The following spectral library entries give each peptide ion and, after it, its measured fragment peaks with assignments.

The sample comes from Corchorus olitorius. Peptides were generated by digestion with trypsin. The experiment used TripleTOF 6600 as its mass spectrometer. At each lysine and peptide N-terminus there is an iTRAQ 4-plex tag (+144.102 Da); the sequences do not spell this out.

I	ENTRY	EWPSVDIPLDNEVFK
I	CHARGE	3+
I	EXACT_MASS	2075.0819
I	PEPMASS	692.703
Mass,Abund,ion
120.077,9,
136.077,18,
145.107,11,cleaved tag
183.144,13,
211.136,9,y2-NH3++
244.085,7,
246.158,7,a1
274.159,12,b1
291.212,45,y1
326.174,22,int(DIP)
343.152,7,
399.184,7,
412.222,7,
431.231,7,
436.278,9,
438.287,37,y2
458.226,7,
460.237,100,b2
537.352,11,y3
569.252,7,
585.274,7,
585.336,7,
626.304,17,b4-H2O
633.259,9,
644.325,7,b4
653.366,6,
666.401,7,y4
667.385,6,y10++
715.389,6,a5
743.377,11,b5
780.443,13,y5
792.364,11,
856.408,11,
858.409,66,b6
877.557,7,
878.424,11,y6-NH3
895.456,13,y6
895.516,4,
910.310,4,
970.449,4,
971.514,9,b7
1008.578,4,y7
1019.504,4,
1027.114,4,
1030.306,4,
1088.589,5,y8-NH3
1105.565,4,y8
1105.689,2,
1137.753,7,
1175.464,4,
1176.524,2,
1198.665,2,
1198.748,2,
1220.606,2,
1220.660,2,
1411.123,2,
1449.903,2,
1605.768,2,
1774.765,2,
END
Probability: 99%

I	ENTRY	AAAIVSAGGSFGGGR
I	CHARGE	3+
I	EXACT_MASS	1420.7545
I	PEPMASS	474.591
Mass,Abund,ion
120.085,16,
131.075,11,
143.085,11,int(AA)
158.089,16,y1-NH3
159.071,16,
186.090,11,int(AGG)
188.155,11,a1
207.116,11,
287.197,19,
330.217,16,a3
346.172,21,y4
357.224,16,
357.698,16,
358.224,100,b3
417.271,11,
418.167,11,
457.249,16,
471.312,69,b4
493.252,26,y5
545.330,16,
553.253,11,
570.372,26,b5
580.269,16,y6
637.314,11,y7
639.417,11,b6-H2O
676.310,11,y8-H2O
692.324,11,
694.353,32,y8
695.342,21,
765.368,16,y9
785.472,16,b8
790.296,4,
793.486,4,
810.368,4,
852.381,4,y10
853.435,4,
951.489,4,y11
1041.574,4,
1057.530,4,
1121.593,4,
1134.493,4,
1363.665,5,
END
Probability: 99%

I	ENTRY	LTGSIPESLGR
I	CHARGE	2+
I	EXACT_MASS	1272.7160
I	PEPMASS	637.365
Mass,Abund,ion
136.074,25,
145.111,50,cleaved tag
175.117,25,y1
202.049,17,
230.205,25,a1
258.203,17,b1
291.212,17,
329.202,17,
332.639,17,
332.679,17,
333.197,17,
416.263,17,b3
432.237,17,
445.716,17,
445.756,17,
485.277,25,b4-H2O
500.161,17,
503.304,33,b4
528.321,17,
572.309,17,
616.388,25,b5
623.311,17,
633.718,17,
641.321,17,y6-NH3
658.363,35,y6
703.266,17,
716.518,17,
730.411,17,
771.391,8,
771.445,25,y7
771.514,8,
795.398,8,
795.449,8,
858.472,19,y8
915.473,8,y9
915.533,8,
1016.553,83,y10
1016.624,17,
1068.510,17,
1112.589,17,
1112.665,8,
1129.616,100,
1129.680,19,
1130.586,25,
1130.646,25,
1130.722,8,
1311.597,7,
1352.824,7,
1368.624,7,
1459.747,7,
1618.033,7,
END
Probability: 99%